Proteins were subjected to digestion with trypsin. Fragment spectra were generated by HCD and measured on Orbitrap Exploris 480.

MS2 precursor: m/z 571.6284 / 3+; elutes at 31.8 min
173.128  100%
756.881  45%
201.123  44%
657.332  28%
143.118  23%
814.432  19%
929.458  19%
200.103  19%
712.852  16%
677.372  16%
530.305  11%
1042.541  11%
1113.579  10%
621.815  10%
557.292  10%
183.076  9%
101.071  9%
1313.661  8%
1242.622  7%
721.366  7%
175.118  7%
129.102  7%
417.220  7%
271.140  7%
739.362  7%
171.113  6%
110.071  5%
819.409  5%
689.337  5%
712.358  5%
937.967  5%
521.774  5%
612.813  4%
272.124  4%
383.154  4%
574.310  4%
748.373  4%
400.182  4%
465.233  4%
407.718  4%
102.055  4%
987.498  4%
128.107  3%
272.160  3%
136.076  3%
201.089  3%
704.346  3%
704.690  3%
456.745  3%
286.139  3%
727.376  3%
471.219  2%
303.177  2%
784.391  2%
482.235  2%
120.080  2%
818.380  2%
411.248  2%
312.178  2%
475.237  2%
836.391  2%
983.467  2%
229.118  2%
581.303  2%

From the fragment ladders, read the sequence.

Precursor (3+) at m/z 571.6284: neutral mass 1711.863 Da.

y ions: C-terminus first, starting mass water plus a proton (19.018):
y1 175.118: +156.100 = R
y2 303.177: +128.059 = Q
y3 417.220: +114.043 = N
y4 530.305: +113.085 = L/I
y5 677.372: +147.067 = F
y6 814.432: +137.060 = H
y7 929.458: +115.026 = D
y8 1042.541: +113.083 = L/I
y9 1113.579: +71.038 = A
y10 1242.622: +129.043 = E
y11 1313.661: +71.039 = A
The gap from the last y ion to the whole peptide (MH+) is 399.21, which corresponds to residues not identified by this step

Starting from a proton (1.007), the b series reads from the N-terminus:
b2 201.123: +200.116 = a gap consistent with L/I + S, or T + V
b3 272.160: +71.037 = A

The complement of y 1313.661 lies 128.06 from b 272.160: Q

The steps fix [gap 200.116]AQAEALDHFLNQR, where a mass stands for residues that they leave open. I and L are not distinguished.

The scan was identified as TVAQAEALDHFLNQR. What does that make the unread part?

Gap 200.116 -> TV (200.116)
Calculated mass 1711.864 Da; observed 1711.863 Da.

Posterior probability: 99%
Explained peaks:
175.118  y(1) +R
303.177  y(2) +Q
417.220  y(3) +N
530.305  y(4) +L
677.372  y(5) +F
814.432  y(6) +H
407.718  y(6)^2
929.458  y(7) +D
465.233  y(7)^2
1042.541  y(8) +L
521.774  y(8)^2
1113.579  y(9) +A
557.292  y(9)^2
1242.622  y(10) +E
621.815  y(10)^2
1313.661  y(11) +A
657.332  y(11)^2
721.366  y(12)^2 +Q
756.881  y(13)^2 +A
201.123  b(2) +TV
272.160  b(3) +A
612.813  y(10)-H2O^2
712.358  y(12)-H2O^2
712.852  y(12)-NH3^2
748.373  y(13)-NH3^2
173.128  a(2)
200.103  int(AQ)
229.118  int(LD)
271.140  int(AQA)
272.124  int(AEA)
400.182  int(AQAE)
101.071  imm(Q)
102.055  imm(E)
110.071  imm(H)
120.080  imm(F)
Probably co-isolated: GIDISGVTHVINYRVPENAEDYVHR, 5+, precursor 571.49. Ions: b(2) 171.113, b(3) 286.139, y(2) 312.178, y(3) 411.248, y(4) 574.310, y(5) 689.337, y(6) 818.380